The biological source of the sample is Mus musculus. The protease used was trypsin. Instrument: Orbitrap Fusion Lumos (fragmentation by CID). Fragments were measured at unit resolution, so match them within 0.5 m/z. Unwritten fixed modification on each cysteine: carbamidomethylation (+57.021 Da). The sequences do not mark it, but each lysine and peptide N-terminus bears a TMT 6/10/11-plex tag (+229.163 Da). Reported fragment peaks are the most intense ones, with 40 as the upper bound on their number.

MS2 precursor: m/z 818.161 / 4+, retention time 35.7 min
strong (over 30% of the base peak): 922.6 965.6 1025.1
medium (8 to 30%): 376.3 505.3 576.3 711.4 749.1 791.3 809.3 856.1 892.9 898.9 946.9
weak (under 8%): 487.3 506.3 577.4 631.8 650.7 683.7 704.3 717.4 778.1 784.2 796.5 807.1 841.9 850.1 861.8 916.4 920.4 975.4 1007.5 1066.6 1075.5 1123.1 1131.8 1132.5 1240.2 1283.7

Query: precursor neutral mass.
3268.615 Da, found by subtracting 1.00728 from the m/z and multiplying the difference by 4.

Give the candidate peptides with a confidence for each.
EDHVIISDSHCCPLGVTLSESQAEK
Confidence: almost certain, 99%
Alternatives: none close

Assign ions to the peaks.
376.3 → y1
505.3 → y2
576.3 → y3
704.3 → y4
791.3 → y5
920.4 → y6
1007.5 → y7
841.9 → b12(2+)
946.9 → b14(2+)
975.4 → b15(2+)
1025.1 → b16(2+)
1075.5 → b17(2+)
1240.2 → b20(2+)
1283.7 → b21(2+)
856.1 → b21(3+)
898.9 → b22(3+)
922.6 → b23(3+)
965.6 → b24(3+)
487.3 → y2-H2O
1123.1 → b18-H2O(2+)
749.1 → b18-H2O(3+)
892.9 → b22-H2O(3+)
711.4 → y17(3+) or b17-H2O(3+)
506.3 → y2 isotope
577.4 → y3 isotope

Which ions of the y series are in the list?
y1, y2, y3, y4, y5, y6 and y7.

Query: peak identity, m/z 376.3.
m/z 376.3 is y1: the last residue (K), charge 1+.